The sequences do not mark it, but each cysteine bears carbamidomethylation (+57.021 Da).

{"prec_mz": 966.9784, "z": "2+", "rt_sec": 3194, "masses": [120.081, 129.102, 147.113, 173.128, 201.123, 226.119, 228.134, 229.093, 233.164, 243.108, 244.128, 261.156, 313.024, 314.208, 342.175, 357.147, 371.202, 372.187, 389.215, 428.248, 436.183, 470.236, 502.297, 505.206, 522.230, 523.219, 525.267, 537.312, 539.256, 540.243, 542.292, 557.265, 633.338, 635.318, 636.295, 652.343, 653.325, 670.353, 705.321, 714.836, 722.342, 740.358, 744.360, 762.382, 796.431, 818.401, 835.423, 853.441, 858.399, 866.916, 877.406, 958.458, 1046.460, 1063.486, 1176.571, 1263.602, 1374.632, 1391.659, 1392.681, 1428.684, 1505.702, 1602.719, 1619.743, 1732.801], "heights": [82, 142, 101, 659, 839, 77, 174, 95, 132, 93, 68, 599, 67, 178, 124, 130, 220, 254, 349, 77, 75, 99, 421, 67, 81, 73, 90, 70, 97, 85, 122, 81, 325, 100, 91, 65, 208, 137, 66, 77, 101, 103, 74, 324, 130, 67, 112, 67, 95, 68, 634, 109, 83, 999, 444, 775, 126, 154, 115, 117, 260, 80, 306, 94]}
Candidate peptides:
- TVINNQSLWDEMLQNK [0.99]
Calculated mass: 1931.9411 Da
Precursor error: +0.6 ppm
Matched intensity: 82%
From protein: Thioredoxin domain-containing protein 3 (NME8, Q8N427)
Observed mass: 1931.942 Da
Fragment ions: y1-H2O at 129.102 | y1 at 147.113 | a2 at 173.128 | b2 at 201.123 | internal-IN at 228.134 | internal-NN at 229.093 | internal-NQ at 243.108 | y2-NH3 at 244.128 | y2 at 261.156 | b3 at 314.208 | internal-INN at 342.175 | y3-H2O at 371.202 | y3-NH3 at 372.187 | y3 at 389.215 | b4 at 428.248 | internal-INNQ at 470.236 | y4 at 502.297 | b5-NH3 at 525.267 | b5 at 542.292 | y5 at 633.338 | b6-H2O at 652.343 | b6-NH3 at 653.325 | b6 at 670.353 | b7-NH3 at 740.358 | y6 at 762.382 | b8-NH3 at 853.441 | y14-NH3(2+) at 858.399 | y14(2+) at 866.916 | y7 at 877.406 | p-NH3(2+) at 958.458 | y8-NH3 at 1046.460 | y8 at 1063.486 | y9 at 1176.571 | y10 at 1263.602 | y11-NH3 at 1374.632 | y11 at 1391.659 | y12 at 1505.702 | y13-NH3 at 1602.719 | y13 at 1619.743

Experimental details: The sample is from Homo sapiens. How were the ions fragmented? By HCD.